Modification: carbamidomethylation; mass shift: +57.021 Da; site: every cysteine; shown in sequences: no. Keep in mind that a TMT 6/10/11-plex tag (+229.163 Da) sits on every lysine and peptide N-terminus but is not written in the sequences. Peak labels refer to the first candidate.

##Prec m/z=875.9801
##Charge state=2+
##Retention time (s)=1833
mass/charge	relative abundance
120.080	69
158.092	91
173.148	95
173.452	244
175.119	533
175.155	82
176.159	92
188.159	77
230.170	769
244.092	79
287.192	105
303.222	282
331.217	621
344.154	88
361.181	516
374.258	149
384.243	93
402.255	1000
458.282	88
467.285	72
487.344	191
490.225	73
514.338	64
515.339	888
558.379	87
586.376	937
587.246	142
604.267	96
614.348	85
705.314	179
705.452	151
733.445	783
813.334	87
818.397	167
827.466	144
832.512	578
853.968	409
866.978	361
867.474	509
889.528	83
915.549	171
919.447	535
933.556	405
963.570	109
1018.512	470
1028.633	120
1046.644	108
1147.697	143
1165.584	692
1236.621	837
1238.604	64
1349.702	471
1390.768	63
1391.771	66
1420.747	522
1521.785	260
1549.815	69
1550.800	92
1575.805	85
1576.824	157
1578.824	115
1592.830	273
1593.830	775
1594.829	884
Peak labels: 175.12 is y1, 361.18 is y3, 490.23 is y4, 604.27 is y5, 705.31 is y6, 818.40 is y7, 919.45 is y8, 1018.51 is y9, 1165.58 is y10, 1236.62 is y11, 1349.70 is y12, 1420.75 is y13, 331.22 is b1, 402.26 is b2, 515.34 is b3, 586.38 is b4, 733.45 is b5, 832.51 is b6, 933.56 is b7, 1046.64 is b8, 1147.70 is b9, 1390.77 is b11, 158.09 is y1-NH3, 344.15 is y3-NH3, 587.25 is y5-NH3, 384.24 is b2-H2O, 915.55 is b7-H2O, 1028.63 is b8-H2O, 303.22 is a1, 374.26 is a2, 487.34 is a3, 558.38 is a4, 705.45 is a5, 866.98 is parent-H2O 2+, 867.47 is parent-NH3 2+, 244.09 is internal NE, 120.08 is imm F, 230.17 is cleaved tag, 1391.77 is b11 13C
Best hit: TALAFVTLTNEGER
Conf.: 99%
Mods: only the fixed ones; Formula: C74[13C]4H128N19[15N]O25; Intensity explained: 75%; Backbone bonds with an ion: 12 of 13; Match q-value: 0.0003

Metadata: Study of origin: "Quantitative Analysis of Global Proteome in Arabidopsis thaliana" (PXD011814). The specimen is from Arabidopsis thaliana. Recorded for this sample: material: seedling. The sample was digested using trypsin. The mass spectrometer used was Q Exactive, with HCD as the fragmentation method.